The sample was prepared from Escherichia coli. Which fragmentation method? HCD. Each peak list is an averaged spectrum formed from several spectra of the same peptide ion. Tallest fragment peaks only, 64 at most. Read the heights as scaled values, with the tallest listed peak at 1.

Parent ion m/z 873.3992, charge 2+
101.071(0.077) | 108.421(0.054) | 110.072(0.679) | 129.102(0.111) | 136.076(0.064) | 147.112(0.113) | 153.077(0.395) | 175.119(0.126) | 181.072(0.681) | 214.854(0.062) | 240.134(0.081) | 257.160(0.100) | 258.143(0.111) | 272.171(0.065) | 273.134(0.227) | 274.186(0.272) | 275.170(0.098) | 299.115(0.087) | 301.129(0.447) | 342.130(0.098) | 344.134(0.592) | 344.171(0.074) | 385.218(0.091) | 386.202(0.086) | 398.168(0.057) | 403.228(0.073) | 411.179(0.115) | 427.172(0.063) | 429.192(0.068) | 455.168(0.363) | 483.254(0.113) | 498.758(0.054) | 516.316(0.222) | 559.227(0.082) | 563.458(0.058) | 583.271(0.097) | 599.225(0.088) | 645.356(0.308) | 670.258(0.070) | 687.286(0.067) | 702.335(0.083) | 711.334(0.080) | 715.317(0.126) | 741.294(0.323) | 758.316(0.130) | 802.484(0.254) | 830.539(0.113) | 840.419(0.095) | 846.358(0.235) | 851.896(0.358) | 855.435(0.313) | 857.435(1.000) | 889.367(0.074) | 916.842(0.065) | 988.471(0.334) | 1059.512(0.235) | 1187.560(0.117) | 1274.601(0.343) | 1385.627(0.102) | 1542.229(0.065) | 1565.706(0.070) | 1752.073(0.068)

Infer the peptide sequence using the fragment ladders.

In neutral form, the 2+ precursor at m/z 873.3992 has a mass of 1744.784 Da.

y series (read from the C-terminus; start 19.018, water plus a proton):
y1 147.112: +128.094 = K
y2 275.170: +128.058 = Q
y3 403.228: +128.058 = Q
y4 516.316: +113.088 = L/I
y5 645.356: +129.040 = E
y7 857.435: +212.079 = a gap consistent with D + P
y8 988.471: +131.036 = M
y9 1059.512: +71.041 = A
y? 1187.560: +128.048 = a gap consistent with Q, or A + G
y? 1274.601: +87.041 = S
y? 1565.706: +291.105 = a gap consistent with Q + Y
Remaining mass between the last y ion and MH+: 180.09 = H with the terminal +43.01

b series | from N-terminus | start H+ (1.007):
b1 181.072: +180.065 = H with the terminal +43.01
b2 344.134: +163.062 = Y
b4 559.227: +215.093 = a gap consistent with N + T, or Q + S
b? 687.286: +128.059 = a gap consistent with Q, or A + G
b? 758.316: +71.030 = A
b? 889.367: +131.051 = M

Given the precursor mass, the b ion at 344.134 and the y ion at 1274.601 break bonds that are 128.06 apart: Q

Putting the steps together: (+43.01)-HYQS(128.059 Da)AM(212.079 Da)ELQQK. This is not a full sequence. Read L as L or I.

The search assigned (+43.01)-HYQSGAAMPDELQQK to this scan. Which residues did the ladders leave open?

GA weighs 128.059, for the gap of 128.059.
PD weighs 212.080, for the gap of 212.079.
Whole peptide: calculated 1744.784 Da, measured 1744.784.

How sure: confident
Fragment assignments:
y1 147.11
y2 275.17
y3 403.23
y4 516.32
y5 645.36
y7 857.44
y8 988.47
y9 1059.51
y11 1187.56
y12 1274.60
y14 1565.71
b1 181.07
b2 344.13
b4 559.23
b6 687.29
b7 758.32
b8 889.37
y1-H2O 129.10
y2-H2O 257.16
y2-NH3 258.14
y3-H2O 385.22
y3-NH3 386.20
y7-NH3 840.42
y13-NH3 1385.63
b3-NH3 455.17
b5-NH3 599.23
b6-NH3 670.26
b7-NH3 741.29
a1 153.08
int(PDE) 342.13
int(PDELQ) 583.27
int(PDELQQ) 711.33
Imm-Q 101.07
Imm-H 110.07
Imm-Y 136.08